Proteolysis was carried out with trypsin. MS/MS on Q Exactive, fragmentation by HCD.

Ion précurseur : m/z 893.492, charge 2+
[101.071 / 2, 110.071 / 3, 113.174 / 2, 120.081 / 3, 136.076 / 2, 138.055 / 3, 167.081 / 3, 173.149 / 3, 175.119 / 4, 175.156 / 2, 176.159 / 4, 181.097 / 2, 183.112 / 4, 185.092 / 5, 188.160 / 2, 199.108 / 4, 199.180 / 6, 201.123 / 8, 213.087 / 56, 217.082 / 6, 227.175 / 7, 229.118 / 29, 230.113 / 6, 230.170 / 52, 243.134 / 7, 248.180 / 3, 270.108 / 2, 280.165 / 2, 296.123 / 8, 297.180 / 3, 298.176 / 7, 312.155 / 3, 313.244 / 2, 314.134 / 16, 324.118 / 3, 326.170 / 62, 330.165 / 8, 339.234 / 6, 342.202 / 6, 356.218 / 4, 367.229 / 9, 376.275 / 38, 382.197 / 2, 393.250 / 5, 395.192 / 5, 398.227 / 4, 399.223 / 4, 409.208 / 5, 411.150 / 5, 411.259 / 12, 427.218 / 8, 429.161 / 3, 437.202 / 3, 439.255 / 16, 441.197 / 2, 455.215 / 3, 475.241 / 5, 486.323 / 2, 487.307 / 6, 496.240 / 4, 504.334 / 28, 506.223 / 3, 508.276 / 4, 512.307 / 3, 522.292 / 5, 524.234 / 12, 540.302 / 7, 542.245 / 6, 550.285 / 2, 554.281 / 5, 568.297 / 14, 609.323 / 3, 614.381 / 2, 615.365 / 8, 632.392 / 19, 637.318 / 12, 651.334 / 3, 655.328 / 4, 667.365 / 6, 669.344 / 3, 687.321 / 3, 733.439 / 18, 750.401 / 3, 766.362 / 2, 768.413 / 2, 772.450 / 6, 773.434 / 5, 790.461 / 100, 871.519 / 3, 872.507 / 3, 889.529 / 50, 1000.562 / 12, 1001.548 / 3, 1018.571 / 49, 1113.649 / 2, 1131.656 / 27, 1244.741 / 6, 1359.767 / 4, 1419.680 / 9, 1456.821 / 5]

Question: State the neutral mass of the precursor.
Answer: Multiplying (m/z − 1.00728) by 2 gives a neutral mass of 1784.969 Da.

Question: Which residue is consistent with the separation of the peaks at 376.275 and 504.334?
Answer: A gap of 128.059 fits glutamine (Q), residue mass 128.059.

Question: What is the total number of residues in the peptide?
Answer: Peptide length = 14 residues.

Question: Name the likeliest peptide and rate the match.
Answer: LDTPDLLEVGTQQK[TMT6plex]
Match confidence: secure, 99%

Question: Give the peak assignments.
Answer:
immonium Q 101.071
int TP-H2O 181.097
int PD-CO 185.092
int TP 199.108
int LL-CO 199.180
a2 201.123
int PD 213.087
int DT 217.082
int LL 227.175
b2 229.118
int TQ 230.113
cleaved tag 230.170
int LE 243.134
int DTP-H2O 296.123
b3-H2O 312.155
int DTP 314.134
int PDL 326.170
b3 330.165
int DLL 342.202
int LLE 356.218
y1 376.275
a4 399.223
b4-H2O 409.208
b4 427.218
int DTPD 429.161
int PDLL 439.255
y2-H2O 486.323
y2-NH3 487.307
y2 504.334
b5-H2O 524.234
b5 542.245
int PDLLE 568.297
y3-H2O 614.381
y3-NH3 615.365
y3 632.392
b6-H2O 637.318
b6 655.328
int PDLLEV 667.365
y4 733.439
b7-H2O 750.401
b7 768.413
y5-H2O 772.450
y5-NH3 773.434
y5 790.461
y6-H2O 871.519
y6-NH3 872.507
y6 889.529
y7-H2O 1000.562
y7-NH3 1001.548
y7 1018.571
y8-H2O 1113.649
y8 1131.656
y9 1244.741
y10 1359.767
y11 1456.821

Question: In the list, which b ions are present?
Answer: b2, b3, b4, b5, b6 and b7.

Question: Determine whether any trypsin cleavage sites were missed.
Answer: Zero.

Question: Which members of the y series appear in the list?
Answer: y1, y2, y3, y4, y5, y6, y7, y8, y9, y10 and y11.